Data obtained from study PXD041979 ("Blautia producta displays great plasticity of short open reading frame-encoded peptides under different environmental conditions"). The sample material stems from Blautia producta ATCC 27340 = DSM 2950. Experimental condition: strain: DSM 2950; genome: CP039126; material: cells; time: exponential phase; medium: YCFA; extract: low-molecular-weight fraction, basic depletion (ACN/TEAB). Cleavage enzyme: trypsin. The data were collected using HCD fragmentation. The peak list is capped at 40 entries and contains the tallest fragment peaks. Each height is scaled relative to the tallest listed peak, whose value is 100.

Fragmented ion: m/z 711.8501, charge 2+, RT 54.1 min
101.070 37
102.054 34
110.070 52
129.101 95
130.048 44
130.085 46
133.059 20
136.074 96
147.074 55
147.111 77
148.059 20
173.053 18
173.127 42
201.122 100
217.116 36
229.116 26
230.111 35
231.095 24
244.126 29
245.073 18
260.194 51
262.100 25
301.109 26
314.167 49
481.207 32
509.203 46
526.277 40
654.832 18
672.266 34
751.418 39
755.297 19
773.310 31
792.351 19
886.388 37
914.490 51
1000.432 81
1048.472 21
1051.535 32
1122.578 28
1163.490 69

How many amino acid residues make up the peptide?
12 residues in total.

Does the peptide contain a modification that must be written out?
Modifications to report: none.

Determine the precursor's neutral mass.
That works out to 1421.686 Da: (m/z − 1.00728) × 2.

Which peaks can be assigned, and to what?
* 147.111 = y1
* 260.194 = y2
* 751.418 = y6
* 914.490 = y7
* 1051.535 = y8
* 526.277 = y8++
* 1122.578 = y9
* 173.053 = b2
* 301.109 = b3
* 509.203 = b5
* 672.266 = b6
* 773.310 = b7
* 886.388 = b8
* 1000.432 = b9
* 1163.490 = b10
* 129.101 = y1-H2O
* 130.085 = y1-NH3
* 755.297 = b7-H2O
* 481.207 = a5
* 101.070 = imm(Q)
* 110.070 = imm(H)
* 136.074 = imm(Y)

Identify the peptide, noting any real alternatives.
  DGQAHYTINYLK, probable

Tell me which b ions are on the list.
b2, b3, b5, b6, b7, b8, b9 and b10.

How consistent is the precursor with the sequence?
Computed m/z 711.8542, giving -5.8 ppm error.

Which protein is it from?
Phosphoesterase (GXM18_10430, A0ABX6J9A6), residues 149 to 160.